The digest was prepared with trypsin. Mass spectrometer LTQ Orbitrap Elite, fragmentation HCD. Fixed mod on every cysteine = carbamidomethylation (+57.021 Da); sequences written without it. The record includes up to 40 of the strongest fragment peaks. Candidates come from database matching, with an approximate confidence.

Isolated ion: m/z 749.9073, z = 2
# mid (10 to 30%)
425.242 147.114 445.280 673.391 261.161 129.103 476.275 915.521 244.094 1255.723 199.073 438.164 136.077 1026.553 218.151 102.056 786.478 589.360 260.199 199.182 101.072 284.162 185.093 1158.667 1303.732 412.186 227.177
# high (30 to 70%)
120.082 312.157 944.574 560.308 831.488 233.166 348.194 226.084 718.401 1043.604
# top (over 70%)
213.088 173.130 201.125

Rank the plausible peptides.
ENPDVLIEISEIK
Confidence: 0.99

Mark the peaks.
312.157 int. PDV
944.574 y(8)+
831.488 y(7)+
226.084 b(2)-H2O+
718.401 y(6)+
425.242 int. PDVL
147.114 y(1)+
129.103 y(1)-H2O+
476.275 y(4)+
244.094 b(2)+
1255.723 y(11)+
438.164 b(4)-H2O+
102.056 a(1)+
589.360 y(5)+
260.199 y(2)+
1158.667 y(10)+

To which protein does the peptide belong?
High-affinity glucose transporter 1 (HGT1, A0A1D8PCL1), residues 241 to 253 (not unique: other genes encoding it, 1).